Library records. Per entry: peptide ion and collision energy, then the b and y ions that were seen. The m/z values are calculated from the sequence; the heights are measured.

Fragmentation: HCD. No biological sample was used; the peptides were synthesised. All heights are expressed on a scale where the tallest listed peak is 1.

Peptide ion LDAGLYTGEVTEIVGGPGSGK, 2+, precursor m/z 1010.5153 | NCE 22
204.1343, 0.10 <y2>
291.1663, 0.05 <y3>
300.1554, 0.04 <b3>
357.1768, 0.15 <b4>
445.2405, 0.24 <y5>
470.2609, 0.30 <b5>
502.2620, 0.22 <y6>
559.2834, 1.00 <y7>
633.3243, 0.12 <b6>
658.3519, 0.39 <y8>
953.9733, 0.06 <y20(2+)>
1001.5262, 0.65 <y11>
1362.6787, 0.08 <b13>
1461.7472, 0.16 <b14>
1550.7697, 0.08 <y16>

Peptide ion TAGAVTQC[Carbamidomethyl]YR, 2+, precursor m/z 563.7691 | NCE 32
173.0921, 0.33 <b2>
175.1190, 0.07 <y1>
230.1135, 0.40 <b3>
301.1506, 0.25 <b4>
338.1823, 0.04 <y2>
364.1632, 0.03 <y5(2+)>
400.2191, 0.04 <b5>
413.6974, 0.02 <y6(2+)>
498.2129, 0.13 <y3>
626.2715, 0.23 <y4>
727.3192, 1.00 <y5>
826.3876, 0.55 <y6>
897.4247, 0.15 <y7>
954.4462, 0.90 <y8>
1025.4833, 0.05 <y9>

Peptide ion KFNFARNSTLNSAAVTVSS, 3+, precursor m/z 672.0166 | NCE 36
106.0499, 0.21 <y1>
193.0819, 0.40 <y2>
276.1707, 0.05 <b2>
492.2664, 0.05 <y5>
533.7751, 0.07 <b9(2+)>
537.2820, 0.05 <b4>
563.3035, 0.11 <y6>
590.3171, 0.10 <b10(2+)>
647.3386, 0.20 <b11(2+)>
690.8546, 0.31 <b12(2+)>
703.8654, 0.06 <y14(2+)>
726.3731, 0.60 <b13(2+)>
761.8917, 1.00 <b14(2+)>
811.4259, 0.21 <b15(2+)>
1066.5428, 0.09 <b9>

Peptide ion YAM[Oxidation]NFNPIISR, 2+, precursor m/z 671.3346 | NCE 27
175.1190, 0.22 <y1>
235.1077, 0.13 <b2>
262.1510, 0.35 <y2>
293.1896, 0.03 <y5(2+)>
375.2350, 0.21 <y3>
382.1431, 0.11 <b3>
488.3191, 0.04 <y4>
496.1860, 0.05 <b4>
554.2844, 0.36 <y9(2+)>
585.3719, 1.00 <y5>
589.8030, 0.07 <y10(2+)>
643.2545, 0.09 <b5>
699.4148, 0.68 <y6>
757.2974, 0.07 <b6>
846.4832, 0.37 <y7>
960.5261, 0.57 <y8>
1107.5615, 0.19 <y9>
1178.5986, 0.05 <y10>

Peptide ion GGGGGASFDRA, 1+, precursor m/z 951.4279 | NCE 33
246.1561, 1.00 <y2>
357.1517, 0.07 <b6>
361.1830, 0.05 <y3>
444.1837, 0.09 <b7>
706.2791, 0.06 <b9>
862.3802, 0.16 <b10>

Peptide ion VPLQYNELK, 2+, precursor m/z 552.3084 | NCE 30
147.1128, 0.08 <y1>
197.1284, 0.13 <b2>
260.1969, 0.11 <y2>
310.2125, 0.02 <b3>
389.2395, 0.01 <y3>
397.7058, 0.01 <y6(2+)>
438.2711, 0.02 <b4>
454.2478, 0.02 <y7(2+)>
502.7742, 1.00 <y8(2+)>
503.2824, 0.51 <y4>
601.3344, 0.01 <b5>
666.3457, 0.16 <y5>
715.3774, 0.01 <b6>
794.4043, 0.27 <y6>
844.4199, 0.06 <b7>
907.4883, 0.29 <y7>
957.5040, 0.01 <b8>
1004.5411, 0.15 <y8>

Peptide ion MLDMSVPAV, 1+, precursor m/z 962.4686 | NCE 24
189.1234, 0.01 <y2>
245.1318, 0.01 <b2>
286.1761, 0.71 <y3>
360.1588, 0.20 <b3>
385.2445, 0.13 <y4>
472.2766, 0.02 <y5>
491.1992, 0.14 <b4>
578.2313, 0.17 <b5>
603.3171, 0.01 <y6>
677.2997, 1.00 <b6>
718.3440, 0.01 <y7>
774.3525, 0.02 <b7>
845.3896, 0.04 <b8>

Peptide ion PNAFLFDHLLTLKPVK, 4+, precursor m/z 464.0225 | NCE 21
147.1128, 0.31 <y1>
172.1206, 0.12 <y3(2+)>
212.1030, 0.54 <b2>
283.1401, 0.31 <b3>
343.2340, 0.89 <y3>
350.2341, 0.53 <y9(3+)>
388.5764, 0.22 <y10(3+)>
399.7760, 0.16 <y7(2+)>
430.2085, 0.42 <b4>
437.5992, 0.34 <y11(3+)>
456.3181, 0.27 <y8(2+)>
471.3289, 0.17 <y4>
471.7271, 0.26 <b8(2+)>
475.2939, 0.20 <y12(3+)>
524.3167, 0.57 <y13(3+)>
524.8475, 0.41 <y9(2+)>
528.2691, 0.23 <b9(2+)>
543.2925, 0.62 <b5>
547.9957, 0.98 <y14(3+)>
569.6591, 0.58 <b15(3+)>
582.3610, 0.88 <y10(2+)>
584.8111, 0.19 <b10(2+)>
586.0101, 0.56 <y15(3+)>
635.3350, 0.35 <b11(2+)>
655.8952, 1.00 <y11(2+)>
685.4607, 0.11 <y6>
712.4372, 0.91 <y12(2+)>
785.9714, 0.65 <y13(2+)>
805.3879, 0.16 <b7>
821.4900, 0.16 <y14(2+)>

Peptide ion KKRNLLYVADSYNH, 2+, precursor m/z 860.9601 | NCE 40
156.0768, 1.00 <y1>
257.1972, 0.01 <b2>
270.1197, 0.23 <y2>
413.2983, 0.05 <b3>
433.1830, 0.03 <y3>
458.7900, 0.07 <b7(2+)>
508.3242, 0.06 <b8(2+)>
520.2150, 0.05 <y4>
527.3412, 0.03 <b4>
543.8428, 0.03 <b9(2+)>
601.3562, 0.03 <b10(2+)>
635.2420, 0.02 <y5>
640.4253, 0.03 <b5>
644.8723, 0.02 <b11(2+)>
706.2791, 0.01 <y6>
753.5094, 0.07 <b6>
916.5727, 0.08 <b7>
1015.6411, 0.04 <b8>
1086.6782, 0.02 <b9>
1201.7052, 0.16 <b10>
1288.7372, 0.01 <b11>